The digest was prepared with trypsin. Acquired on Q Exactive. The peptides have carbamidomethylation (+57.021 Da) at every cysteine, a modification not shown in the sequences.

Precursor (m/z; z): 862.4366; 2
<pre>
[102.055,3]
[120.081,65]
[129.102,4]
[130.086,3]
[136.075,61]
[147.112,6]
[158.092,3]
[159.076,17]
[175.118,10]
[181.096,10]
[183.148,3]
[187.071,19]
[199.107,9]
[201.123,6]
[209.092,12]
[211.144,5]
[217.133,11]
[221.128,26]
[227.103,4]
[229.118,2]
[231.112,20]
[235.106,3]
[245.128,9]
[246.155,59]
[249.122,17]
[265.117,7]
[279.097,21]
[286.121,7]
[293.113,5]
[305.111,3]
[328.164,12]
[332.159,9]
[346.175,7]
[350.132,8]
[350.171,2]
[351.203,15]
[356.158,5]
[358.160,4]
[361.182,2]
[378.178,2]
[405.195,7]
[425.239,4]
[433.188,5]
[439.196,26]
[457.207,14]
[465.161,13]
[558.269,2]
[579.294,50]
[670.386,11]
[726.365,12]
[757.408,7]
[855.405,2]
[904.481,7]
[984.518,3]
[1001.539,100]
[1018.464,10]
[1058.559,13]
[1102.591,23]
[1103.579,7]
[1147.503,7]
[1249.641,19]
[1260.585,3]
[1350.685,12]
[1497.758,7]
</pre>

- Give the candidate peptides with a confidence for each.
  1) EPFTFTPFSPIVDAR 99%

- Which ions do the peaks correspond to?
  1001.54 -> y9, 120.08 -> F immonium, 246.16 -> y2, 221.13 -> internal FT-CO, 1102.59 -> y10, 231.11 -> internal FT-H2O, 1249.64 -> y11, 249.12 -> internal FT, 457.21 -> b4-H2O, 209.09 -> b2-H2O, 1350.69 -> y12, 217.13 -> internal PF-CO, 670.39 -> y6, 175.12 -> y1, 199.11 -> a2, 245.13 -> internal PF, 332.16 -> internal PFS, 904.48 -> y8, 757.41 -> y7, 346.18 -> a3, 1497.76 -> y13, 356.16 -> b3-H2O, 211.14 -> internal PI, 425.24 -> internal PIVD, 227.10 -> b2, 158.09 -> y1-NH3, 183.15 -> internal PI-CO, 102.06 -> a1, 984.52 -> y9-NH3, 235.11 -> internal FS, 350.17 -> internal TFT, 361.18 -> y3
Likely co-fragmented peptide: DAYDIEYEFPMGFK [z=2] - 147.11 -> y1, 187.07 -> b2, 350.13 -> b3, 351.20 -> y3, 465.16 -> b4, 579.29 -> y5, 726.37 -> y6, 855.41 -> y7, 1018.46 -> y8, 1147.50 -> y9, 1260.59 -> y10